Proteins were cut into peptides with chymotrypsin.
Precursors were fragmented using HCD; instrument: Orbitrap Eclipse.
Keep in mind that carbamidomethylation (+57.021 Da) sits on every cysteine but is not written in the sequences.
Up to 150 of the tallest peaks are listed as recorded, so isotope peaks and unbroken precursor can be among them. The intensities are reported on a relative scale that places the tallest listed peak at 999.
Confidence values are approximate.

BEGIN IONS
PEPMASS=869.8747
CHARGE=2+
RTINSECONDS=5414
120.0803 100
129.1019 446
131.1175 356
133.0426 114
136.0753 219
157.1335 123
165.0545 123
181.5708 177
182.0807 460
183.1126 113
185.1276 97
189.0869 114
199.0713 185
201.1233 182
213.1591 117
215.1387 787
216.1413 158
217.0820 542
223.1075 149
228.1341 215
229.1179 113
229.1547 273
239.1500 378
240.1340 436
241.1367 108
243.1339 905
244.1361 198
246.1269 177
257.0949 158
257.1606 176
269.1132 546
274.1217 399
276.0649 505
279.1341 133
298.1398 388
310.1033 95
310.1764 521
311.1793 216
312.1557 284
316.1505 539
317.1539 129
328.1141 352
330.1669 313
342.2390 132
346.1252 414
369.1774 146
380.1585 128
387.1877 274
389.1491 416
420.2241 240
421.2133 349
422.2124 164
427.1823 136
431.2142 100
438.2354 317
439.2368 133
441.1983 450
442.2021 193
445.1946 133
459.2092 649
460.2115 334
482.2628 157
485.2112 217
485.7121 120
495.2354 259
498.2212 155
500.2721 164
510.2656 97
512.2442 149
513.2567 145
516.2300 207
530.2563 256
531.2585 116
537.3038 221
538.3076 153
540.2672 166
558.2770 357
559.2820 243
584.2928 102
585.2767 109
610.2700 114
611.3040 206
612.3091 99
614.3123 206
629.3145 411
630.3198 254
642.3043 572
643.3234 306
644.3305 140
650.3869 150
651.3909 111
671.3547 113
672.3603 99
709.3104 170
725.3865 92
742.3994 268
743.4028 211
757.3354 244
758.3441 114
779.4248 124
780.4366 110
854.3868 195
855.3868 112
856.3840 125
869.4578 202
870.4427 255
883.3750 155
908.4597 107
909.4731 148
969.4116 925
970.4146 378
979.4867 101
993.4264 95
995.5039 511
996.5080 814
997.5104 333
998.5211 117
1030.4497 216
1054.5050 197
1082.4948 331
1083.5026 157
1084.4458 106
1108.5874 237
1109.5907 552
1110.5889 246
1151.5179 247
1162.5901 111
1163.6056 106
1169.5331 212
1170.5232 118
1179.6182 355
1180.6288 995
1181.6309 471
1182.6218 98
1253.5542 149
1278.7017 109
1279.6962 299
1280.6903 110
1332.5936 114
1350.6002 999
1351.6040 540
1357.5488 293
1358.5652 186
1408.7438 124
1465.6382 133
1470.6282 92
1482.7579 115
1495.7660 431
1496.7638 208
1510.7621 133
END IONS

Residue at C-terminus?
Tyrosine, symbol Y.

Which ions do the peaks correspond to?
imm F (120.0803); imm C(cam) (133.0426); imm Y (136.0753); y1 (182.0807); a2 (246.1269); y2 (269.1132); b2 (274.1217); b3 (389.1491); y6 (709.3104); a7 (855.3868); y7 (856.3840); b7 (883.3750); y8 (993.4264); b8 (1030.4497); y10 (1253.5542); y11-H2O (1332.5936); y11 (1350.6002); y11 M+1 (1351.6040); b11 (1357.5488); y12 (1465.6382); b12 (1470.6282)

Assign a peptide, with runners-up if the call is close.
1) LCDPPYHFPDDLSY (confidence 0.99)
Likely interfering peptide: LESEVAISEELVQKY [z=2] - b2 (243.1339); y2 (310.1764); b3 (330.1669); y3 (438.2354); b4 (459.2092); y4 (537.3038); b5 (558.2770); b6 (629.3145); y5 (650.3869); b7 (742.3994); y6 (779.4248); y8 (995.5039); y9 (1108.5874); y10 (1179.6182); y11 (1278.7017)